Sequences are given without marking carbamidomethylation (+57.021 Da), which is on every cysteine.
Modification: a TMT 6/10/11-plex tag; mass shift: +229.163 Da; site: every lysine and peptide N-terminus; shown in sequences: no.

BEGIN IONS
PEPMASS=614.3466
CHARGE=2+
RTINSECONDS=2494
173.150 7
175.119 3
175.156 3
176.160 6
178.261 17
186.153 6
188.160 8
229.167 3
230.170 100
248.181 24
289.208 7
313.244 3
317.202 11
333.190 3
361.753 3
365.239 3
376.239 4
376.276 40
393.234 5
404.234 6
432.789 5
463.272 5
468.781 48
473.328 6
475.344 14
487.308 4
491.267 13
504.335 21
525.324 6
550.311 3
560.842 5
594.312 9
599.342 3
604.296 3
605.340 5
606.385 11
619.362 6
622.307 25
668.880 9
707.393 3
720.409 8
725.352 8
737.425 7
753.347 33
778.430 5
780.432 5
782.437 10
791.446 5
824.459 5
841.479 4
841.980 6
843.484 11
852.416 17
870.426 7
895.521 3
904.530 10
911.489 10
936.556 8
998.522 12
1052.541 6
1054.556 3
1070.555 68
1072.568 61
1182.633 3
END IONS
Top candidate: SSSMMVK (prob. 99%)
Chemical formula: C46[13C]8H96N10[15N]2O15S2
Calculated mass: 1226.6769 Da
Precursor mass error: +1.5 ppm
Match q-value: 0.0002
From protein: Basal cell adhesion molecule (Bcam, A0A9J7KD52)
Position in protein: 499-505
Organism: Cricetulus griseus
Residues the ladder does not order: none
Peak assignments:
ion	m/z
y1	376.276
y2	475.344
y3	606.385
y4	737.425
y5	824.459
y6	911.489
b1	317.202
b2	404.234
b3	491.267
b4	622.307
b5	753.347
b6	852.416
b4-H2O	604.296
a1	289.208
a2	376.239
a3	463.272
a4	594.312
a5	725.352
parent-H2O²⁺	605.340
whole tag	230.170

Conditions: The origin of the sample is Cricetulus griseus. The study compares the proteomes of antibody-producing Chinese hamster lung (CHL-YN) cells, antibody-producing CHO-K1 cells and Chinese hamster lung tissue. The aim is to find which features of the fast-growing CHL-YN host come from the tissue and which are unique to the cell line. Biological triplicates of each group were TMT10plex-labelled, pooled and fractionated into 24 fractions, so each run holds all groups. Sample details: tmt channels: CHO-K1-IgG cells, CHL-YN-IgG cells, lung tissue (triplicates); fraction: 12. The proteins had been digested by trypsin. The spectra come from Orbitrap Fusion Lumos, and fragmentation was by HCD.